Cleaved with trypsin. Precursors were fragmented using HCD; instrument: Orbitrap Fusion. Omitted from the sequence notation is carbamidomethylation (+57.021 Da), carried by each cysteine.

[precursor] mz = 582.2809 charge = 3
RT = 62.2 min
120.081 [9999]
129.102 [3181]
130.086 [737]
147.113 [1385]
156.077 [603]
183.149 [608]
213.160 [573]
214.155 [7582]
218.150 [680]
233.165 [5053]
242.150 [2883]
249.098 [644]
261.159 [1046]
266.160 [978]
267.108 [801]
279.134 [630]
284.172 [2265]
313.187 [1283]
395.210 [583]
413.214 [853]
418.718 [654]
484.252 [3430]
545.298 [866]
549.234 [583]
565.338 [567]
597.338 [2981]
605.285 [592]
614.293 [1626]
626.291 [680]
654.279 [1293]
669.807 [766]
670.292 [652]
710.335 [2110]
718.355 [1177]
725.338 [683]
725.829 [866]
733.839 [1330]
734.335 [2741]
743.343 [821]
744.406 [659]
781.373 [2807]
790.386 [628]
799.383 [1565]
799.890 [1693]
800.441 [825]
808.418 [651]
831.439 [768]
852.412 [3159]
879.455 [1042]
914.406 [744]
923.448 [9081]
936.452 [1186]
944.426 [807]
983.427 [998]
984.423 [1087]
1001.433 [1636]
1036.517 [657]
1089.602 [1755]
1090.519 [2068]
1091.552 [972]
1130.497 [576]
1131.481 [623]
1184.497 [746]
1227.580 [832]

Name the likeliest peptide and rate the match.
  FLQEHGSDSFLAEHK: 99%

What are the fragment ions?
[(147.11, "y1"), (284.17, "y2"), (413.21, "y3"), (484.25, "y4"), (597.34, "y5"), (744.41, "y6"), (831.44, "y7"), (1090.52, "y10"), (1227.58, "y11"), (614.29, "y11²⁺"), (261.16, "b2"), (799.38, "b7"), (914.41, "b8"), (1001.43, "b9"), (129.10, "y1-H2O"), (130.09, "y1-NH3"), (266.16, "y2-H2O"), (395.21, "y3-H2O"), (605.29, "y11-H2O²⁺"), (669.81, "y12-H2O²⁺"), (670.29, "y12-NH3²⁺"), (733.84, "y13-H2O²⁺"), (734.34, "y13-NH3²⁺"), (790.39, "y14-H2O²⁺"), (781.37, "b7-H2O"), (983.43, "b9-H2O"), (1130.50, "b10-H2O"), (1131.48, "b10-NH3"), (233.17, "a2"), (214.16, "LQ-CO internal"), (242.15, "LQ internal"), (249.10, "EH-H2O internal"), (267.11, "EH internal"), (120.08, "immonium F"), (984.42, "b9-H2O iso1")]

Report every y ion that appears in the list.
y1, y2, y3, y4, y5, y6, y7, y10 and y11.

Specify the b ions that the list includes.
b2, b7, b8 and b9.

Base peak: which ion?
m/z 120.081 = immonium F; the immonium ion of phenylalanine.

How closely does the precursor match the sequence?
We calculate m/z 582.2812, so the error is -0.4 ppm.